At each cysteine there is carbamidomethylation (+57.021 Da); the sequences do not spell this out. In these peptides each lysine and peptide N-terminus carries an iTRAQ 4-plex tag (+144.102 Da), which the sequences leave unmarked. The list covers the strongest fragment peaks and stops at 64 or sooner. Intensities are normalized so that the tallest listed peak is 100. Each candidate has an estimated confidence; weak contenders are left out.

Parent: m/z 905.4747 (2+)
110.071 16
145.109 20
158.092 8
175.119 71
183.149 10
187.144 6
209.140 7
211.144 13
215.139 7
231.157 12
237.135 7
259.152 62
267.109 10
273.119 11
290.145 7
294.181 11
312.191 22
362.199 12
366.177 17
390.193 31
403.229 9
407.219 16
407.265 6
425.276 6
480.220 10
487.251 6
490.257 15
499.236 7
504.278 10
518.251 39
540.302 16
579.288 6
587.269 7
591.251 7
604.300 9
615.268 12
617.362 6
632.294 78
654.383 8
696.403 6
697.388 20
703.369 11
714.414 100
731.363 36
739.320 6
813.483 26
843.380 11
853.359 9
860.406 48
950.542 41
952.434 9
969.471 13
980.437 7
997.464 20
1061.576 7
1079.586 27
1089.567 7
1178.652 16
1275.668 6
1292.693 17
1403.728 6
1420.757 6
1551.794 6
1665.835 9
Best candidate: NMQNVEHVPLTLDR, 0.99
Mods: only the fixed ones | Elemental formula: C74[13C]3H128N23[15N]O24S | Explained intensity: 92% | Bonds covered: 13 of 13 | Source protein: Proteasome subunit beta type-1 (Psmb1, O09061) | Position in protein: 184-197 | Residues whose order the peaks leave open: none
Assigned peaks:
110.071 16 immonium H
145.109 20 whole tag
158.092 8 y1-NH3+
175.119 71 y1+
183.149 10 int(PL-CO)
187.144 6 int(LT-CO)
209.140 7 int(HV-CO)
211.144 13 int(PL)
215.139 7 int(LT)
231.157 12 a1+
237.135 7 int(HV)
259.152 62 b1+
267.109 10 int(EH)
273.119 11 y2-NH3+
290.145 7 y2+
294.181 11 int(PLT-H2O)
312.191 22 int(PLT)
362.199 12 a2+
366.177 17 int(VEH)
390.193 31 b2+
403.229 9 y3+
407.219 16 ?
407.265 6 ?
425.276 6 int(PLTL)
480.220 10 int(NVEH)
487.251 6 y4-NH3+
490.257 15 a3+
499.236 7 b7++
504.278 10 y4+
518.251 39 b3+
540.302 16 int(PLTLD)
579.288 6 ?
587.269 7 ?
591.251 7 ?
604.300 9 a4+
615.268 12 b4-NH3+
617.362 6 y5+
632.294 78 b4+
654.383 8 ?
696.403 6 y6-H2O+
697.388 20 y6-NH3+
703.369 11 a5+
714.414 100 y6+
731.363 36 b5+
739.320 6 ?
813.483 26 y7+
843.380 11 b6-NH3+
853.359 9 ?
860.406 48 b6+
950.542 41 y8+
952.434 9 ?
969.471 13 a7+
980.437 7 b7-NH3+
997.464 20 b7+
1061.576 7 y9-H2O+
1079.586 27 y9+
1089.567 7 ?
1178.652 16 y10+
1275.668 6 y11-NH3+
1292.693 17 y11+
1403.728 6 y12-NH3+
1420.757 6 y12+
1551.794 6 y13+
1665.835 9 ?

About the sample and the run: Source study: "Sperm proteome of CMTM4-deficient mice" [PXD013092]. Sample from Mus musculus. Experimental condition: material: sperm; itraq mix: Cmtm4 knockout and wild type. Peptides were produced with trypsin as the protease. Mass spectrometer: Q Exactive.